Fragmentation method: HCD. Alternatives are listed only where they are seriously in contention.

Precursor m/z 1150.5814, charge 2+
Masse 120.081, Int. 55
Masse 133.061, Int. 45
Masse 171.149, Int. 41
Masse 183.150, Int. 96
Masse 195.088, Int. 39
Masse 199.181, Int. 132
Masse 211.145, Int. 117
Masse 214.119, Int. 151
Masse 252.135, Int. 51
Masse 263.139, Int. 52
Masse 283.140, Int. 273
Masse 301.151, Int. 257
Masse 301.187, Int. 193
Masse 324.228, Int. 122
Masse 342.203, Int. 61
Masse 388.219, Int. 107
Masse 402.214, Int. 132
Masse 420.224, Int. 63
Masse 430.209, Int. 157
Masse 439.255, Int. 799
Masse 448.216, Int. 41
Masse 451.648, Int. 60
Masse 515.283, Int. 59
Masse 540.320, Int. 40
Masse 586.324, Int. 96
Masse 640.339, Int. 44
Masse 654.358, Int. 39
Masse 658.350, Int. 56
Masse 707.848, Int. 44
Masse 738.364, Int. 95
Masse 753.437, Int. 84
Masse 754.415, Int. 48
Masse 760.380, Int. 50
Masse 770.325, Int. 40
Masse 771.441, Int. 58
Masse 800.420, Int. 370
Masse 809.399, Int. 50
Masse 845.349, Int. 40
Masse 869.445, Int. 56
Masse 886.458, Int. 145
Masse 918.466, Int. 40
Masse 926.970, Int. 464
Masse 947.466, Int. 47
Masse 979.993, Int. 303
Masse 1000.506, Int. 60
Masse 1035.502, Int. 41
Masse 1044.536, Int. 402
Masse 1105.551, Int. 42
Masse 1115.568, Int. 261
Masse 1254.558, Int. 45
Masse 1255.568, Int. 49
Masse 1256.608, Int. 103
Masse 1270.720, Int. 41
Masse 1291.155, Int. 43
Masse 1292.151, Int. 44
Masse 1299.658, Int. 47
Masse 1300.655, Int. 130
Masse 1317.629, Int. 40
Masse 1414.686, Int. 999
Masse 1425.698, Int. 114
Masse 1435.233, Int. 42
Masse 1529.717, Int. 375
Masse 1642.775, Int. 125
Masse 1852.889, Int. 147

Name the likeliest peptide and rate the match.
{"VNSFPLLDPSDAPFPSLDSPGK": "confident, 99%"}

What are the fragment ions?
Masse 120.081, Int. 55 imm. F
Masse 133.061, Int. 45 unassigned
Masse 171.149, Int. 41 unassigned
Masse 183.150, Int. 96 internal PL-CO
Masse 195.088, Int. 39 unassigned
Masse 199.181, Int. 132 unassigned
Masse 211.145, Int. 117 internal PL
Masse 214.119, Int. 151 b2
Masse 252.135, Int. 51 unassigned
Masse 263.139, Int. 52 unassigned
Masse 283.140, Int. 273 b3-H2O
Masse 301.151, Int. 257 b3
Masse 301.187, Int. 193 y3
Masse 324.228, Int. 122 internal PLL
Masse 342.203, Int. 61 internal LLD
Masse 388.219, Int. 107 y4
Masse 402.214, Int. 132 unassigned
Masse 420.224, Int. 63 a4
Masse 430.209, Int. 157 b4-H2O
Masse 439.255, Int. 799 internal PLLD
Masse 448.216, Int. 41 b4
Masse 451.648, Int. 60 unassigned
Masse 515.283, Int. 59 unassigned
Masse 540.320, Int. 40 unassigned
Masse 586.324, Int. 96 unassigned
Masse 640.339, Int. 44 b6-H2O
Masse 654.358, Int. 39 unassigned
Masse 658.350, Int. 56 b6
Masse 707.848, Int. 44 y14²⁺
Masse 738.364, Int. 95 unassigned
Masse 753.437, Int. 84 b7-H2O
Masse 754.415, Int. 48 b7-NH3
Masse 760.380, Int. 50 unassigned
Masse 770.325, Int. 40 unassigned
Masse 771.441, Int. 58 b7
Masse 800.420, Int. 370 y8
Masse 809.399, Int. 50 unassigned
Masse 845.349, Int. 40 unassigned
Masse 869.445, Int. 56 b8-NH3
Masse 886.458, Int. 145 b8
Masse 918.466, Int. 40 y18-NH3²⁺
Masse 926.970, Int. 464 y18²⁺
Masse 947.466, Int. 47 y9
Masse 979.993, Int. 303 unassigned
Masse 1000.506, Int. 60 y19²⁺
Masse 1035.502, Int. 41 y20-NH3²⁺
Masse 1044.536, Int. 402 y10
Masse 1105.551, Int. 42 unassigned
Masse 1115.568, Int. 261 y11
Masse 1254.558, Int. 45 unassigned
Masse 1255.568, Int. 49 unassigned
Masse 1256.608, Int. 103 b12
Masse 1270.720, Int. 41 unassigned
Masse 1291.155, Int. 43 unassigned
Masse 1292.151, Int. 44 unassigned
Masse 1299.658, Int. 47 unassigned
Masse 1300.655, Int. 130 unassigned
Masse 1317.629, Int. 40 y13
Masse 1414.686, Int. 999 y14
Masse 1425.698, Int. 114 unassigned
Masse 1435.233, Int. 42 unassigned
Masse 1529.717, Int. 375 y15
Masse 1642.775, Int. 125 y16
Masse 1852.889, Int. 147 unassigned

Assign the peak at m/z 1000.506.
Peak m/z 1000.506 -> y19²⁺: the last 19 residues (FPLLDPSDAPFPSLDSPGK), charge 2+.

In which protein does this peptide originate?
TRAF family member-associated NF-kappa-B activator (TANK, Q92844), residues 339 to 360.

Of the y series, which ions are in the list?
y3, y4, y8, y9, y10, y11, y13, y14, y15, y16, y18 and y19.

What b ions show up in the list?
b2, b3, b4, b6, b7, b8 and b12.